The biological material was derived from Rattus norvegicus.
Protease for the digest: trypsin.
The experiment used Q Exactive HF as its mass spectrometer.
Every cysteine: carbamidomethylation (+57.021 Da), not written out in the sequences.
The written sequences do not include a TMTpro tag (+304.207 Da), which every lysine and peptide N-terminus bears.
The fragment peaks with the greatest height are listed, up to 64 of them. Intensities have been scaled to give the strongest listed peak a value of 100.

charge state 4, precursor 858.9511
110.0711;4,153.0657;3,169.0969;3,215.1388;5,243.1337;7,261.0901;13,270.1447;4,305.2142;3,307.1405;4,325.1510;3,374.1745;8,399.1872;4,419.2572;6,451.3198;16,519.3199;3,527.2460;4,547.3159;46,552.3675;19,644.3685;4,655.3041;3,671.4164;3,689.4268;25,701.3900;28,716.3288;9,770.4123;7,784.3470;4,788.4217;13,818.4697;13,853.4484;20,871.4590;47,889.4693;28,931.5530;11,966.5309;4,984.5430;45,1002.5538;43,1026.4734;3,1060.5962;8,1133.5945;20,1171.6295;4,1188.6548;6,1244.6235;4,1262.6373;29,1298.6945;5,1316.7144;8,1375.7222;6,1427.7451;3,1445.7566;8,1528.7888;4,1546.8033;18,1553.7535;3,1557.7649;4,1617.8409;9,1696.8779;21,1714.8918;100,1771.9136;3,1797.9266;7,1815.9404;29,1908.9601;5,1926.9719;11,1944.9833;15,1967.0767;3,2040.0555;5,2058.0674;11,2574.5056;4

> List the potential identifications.
NQPGSTLMEILETPATEQQELEHTK (confident, 99%)

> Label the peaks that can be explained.
m/z 451.3198: y1
m/z 552.3675: y2
m/z 689.4268: y3
m/z 818.4697: y4
m/z 931.5530: y5
m/z 1060.5962: y6
m/z 1188.6548: y7
m/z 1316.7144: y8
m/z 1445.7566: y9
m/z 1546.8033: y10
m/z 1714.8918: y12
m/z 1944.9833: y14
m/z 2058.0674: y15
m/z 419.2572: b1
m/z 547.3159: b2
m/z 644.3685: b3
m/z 701.3900: b4
m/z 788.4217: b5
m/z 889.4693: b6
m/z 1002.5538: b7
m/z 1133.5945: b8
m/z 1262.6373: b9
m/z 1375.7222: b10
m/z 1617.8409: b12
m/z 1815.9404: b14
m/z 671.4164: y3-H2O
m/z 1171.6295: y7-NH3
m/z 1298.6945: y8-H2O
m/z 1427.7451: y9-H2O
m/z 1528.7888: y10-H2O
m/z 1696.8779: y12-H2O
m/z 1926.9719: y14-H2O
m/z 2040.0555: y15-H2O
m/z 770.4123: b5-H2O
m/z 871.4590: b6-H2O
m/z 984.5430: b7-H2O
m/z 1244.6235: b9-H2O
m/z 1797.9266: b14-H2O
m/z 519.3199: a2
m/z 169.0969: PA internal
m/z 215.1388: TL internal
m/z 243.1337: EI internal
m/z 261.0901: ME internal
m/z 270.1447: TPA internal
m/z 374.1745: LME internal
m/z 399.1872: ETPA internal
m/z 527.2460: PATEQ internal
m/z 655.3041: PATEQQ internal
m/z 110.0711: immonium H
m/z 305.2142: intact tag

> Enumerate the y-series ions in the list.
y1, y2, y3, y4, y5, y6, y7, y8, y9, y10, y12, y14 and y15.